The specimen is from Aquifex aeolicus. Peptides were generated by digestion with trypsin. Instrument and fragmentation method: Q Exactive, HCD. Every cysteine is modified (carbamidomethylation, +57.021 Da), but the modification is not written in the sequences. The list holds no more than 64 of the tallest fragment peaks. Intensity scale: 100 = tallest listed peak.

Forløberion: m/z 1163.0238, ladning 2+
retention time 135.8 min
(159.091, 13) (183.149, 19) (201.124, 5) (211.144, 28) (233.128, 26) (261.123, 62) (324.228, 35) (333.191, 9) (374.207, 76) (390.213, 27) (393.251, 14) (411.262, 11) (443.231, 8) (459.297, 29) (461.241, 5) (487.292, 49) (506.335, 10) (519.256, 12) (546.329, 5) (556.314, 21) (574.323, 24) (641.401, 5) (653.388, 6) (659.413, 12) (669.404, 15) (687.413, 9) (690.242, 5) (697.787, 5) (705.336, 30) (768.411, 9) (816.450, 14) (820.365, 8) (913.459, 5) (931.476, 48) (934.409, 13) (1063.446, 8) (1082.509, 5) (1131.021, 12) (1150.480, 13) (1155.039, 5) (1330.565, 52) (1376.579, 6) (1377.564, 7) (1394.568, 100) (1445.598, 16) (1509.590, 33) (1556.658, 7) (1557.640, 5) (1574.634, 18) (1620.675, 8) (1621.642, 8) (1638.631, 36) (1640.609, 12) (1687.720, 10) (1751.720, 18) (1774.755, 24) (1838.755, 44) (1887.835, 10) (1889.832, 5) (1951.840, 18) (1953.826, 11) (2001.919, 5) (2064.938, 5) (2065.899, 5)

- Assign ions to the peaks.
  {"y2 +WK": 333.191, "y3 +G": 390.213, "y4 +E": 519.256, "y5 +W": 705.336, "y6 +D": 820.365, "y7 +N": 934.409, "y8 +E": 1063.446, "y9 +S": 1150.480, "y11 +PM(ox)": 1394.568, "y11²⁺": 697.787, "y12 +D": 1509.590, "y13 +E": 1638.631, "y14 +I": 1751.720, "y15 +S": 1838.755, "y16 +I": 1951.840, "y17 +I": 2064.938, "b2 +YP": 261.123, "b3 +I": 374.207, "b4 +I": 487.292, "b5 +S": 574.323, "b6 +I": 687.413, "b7 +E": 816.450, "b8 +D": 931.476, "y11-CH4SO": 1330.565, "y12-CH4SO": 1445.598, "y13-CH4SO": 1574.634, "y14-CH4SO": 1687.720, "y15-CH4SO": 1774.755, "y16-CH4SO": 1887.835, "b5-H2O": 556.314, "b8-H2O": 913.459, "a2": 233.128, "a4": 459.297, "a5": 546.329, "a6": 659.413, "parent-CH4SO²⁺": 1131.021, "int. PI-CO": 183.149, "int. IS": 201.124, "int. PI": 211.144, "int. PII": 324.228, "int. PIIS": 411.262, "int. PIISIE": 653.388, "int. PM(ox)SEND": 690.242, "immonium W": 159.091}

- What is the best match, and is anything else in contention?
    YPIISIEDPM(ox)SENDWEGWK (prob. 99%)

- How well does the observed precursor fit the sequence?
  Computed m/z 1163.0226, giving +1.0 ppm error.

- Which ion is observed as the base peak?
  The identity of the m/z 1394.568 peak is y11: the last 11 residues (PMSENDWEGWK), charge 1+.

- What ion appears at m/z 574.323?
  mz=574.323; ion=b5; description=the first 5 residues (YPIIS), charge 1+